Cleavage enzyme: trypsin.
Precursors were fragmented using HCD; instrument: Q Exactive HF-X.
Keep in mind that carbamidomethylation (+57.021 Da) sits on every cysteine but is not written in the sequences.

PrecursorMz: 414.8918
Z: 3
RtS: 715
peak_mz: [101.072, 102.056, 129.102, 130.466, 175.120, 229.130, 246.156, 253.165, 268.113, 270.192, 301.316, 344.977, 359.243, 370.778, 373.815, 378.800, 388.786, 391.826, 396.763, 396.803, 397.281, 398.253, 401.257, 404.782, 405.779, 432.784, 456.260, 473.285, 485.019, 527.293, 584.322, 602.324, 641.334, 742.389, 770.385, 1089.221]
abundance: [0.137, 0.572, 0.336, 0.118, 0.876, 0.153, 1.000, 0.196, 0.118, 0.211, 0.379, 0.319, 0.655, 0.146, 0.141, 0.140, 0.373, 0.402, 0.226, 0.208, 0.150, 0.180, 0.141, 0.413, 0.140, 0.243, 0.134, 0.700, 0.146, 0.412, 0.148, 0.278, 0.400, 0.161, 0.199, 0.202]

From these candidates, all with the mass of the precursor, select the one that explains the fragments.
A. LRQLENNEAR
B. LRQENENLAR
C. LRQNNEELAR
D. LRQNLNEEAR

B = LRQENENLAR.

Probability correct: 99%
Peak labels: 175.120 (y1); 246.156 (y2); 359.243 (y3); 473.285 (y4); 602.324 (y5); 270.192 (b2); 398.253 (b3); 527.293 (b4); 641.334 (b5); 770.385 (b6); 229.130 (y2-NH3); 456.260 (y4-NH3); 584.322 (y5-H2O); 253.165 (b2-NH3); 742.389 (a6); 101.072 (immonium Q); 102.056 (immonium E)